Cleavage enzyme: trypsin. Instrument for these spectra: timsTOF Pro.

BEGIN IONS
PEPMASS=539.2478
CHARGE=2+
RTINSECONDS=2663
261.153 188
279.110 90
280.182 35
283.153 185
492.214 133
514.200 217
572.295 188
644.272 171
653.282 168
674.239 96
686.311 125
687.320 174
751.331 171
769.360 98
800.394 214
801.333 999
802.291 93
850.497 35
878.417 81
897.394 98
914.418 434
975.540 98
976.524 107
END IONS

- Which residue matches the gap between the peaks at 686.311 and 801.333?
  The distance between the peaks is 115.022, which fits the residue mass of aspartate (D), 115.027.

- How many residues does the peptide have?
  The peptide has 8 residues.

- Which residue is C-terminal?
  Lysine (K)

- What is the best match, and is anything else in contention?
  YIDDYFNK, probability 0.99

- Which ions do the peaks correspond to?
  801.333: y6 | 914.418: y7 | 261.153: y2 | 686.311: y5 | 897.394: y7-17

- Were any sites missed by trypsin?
  There are none.

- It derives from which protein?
  Uncharacterized protein (BKM63_17995, A0A1J7BPX6), residues 203 to 210 (other genes whose proteins hold it: 1).

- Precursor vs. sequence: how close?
  A theoretical m/z of 539.2480 puts the error at -0.4 ppm.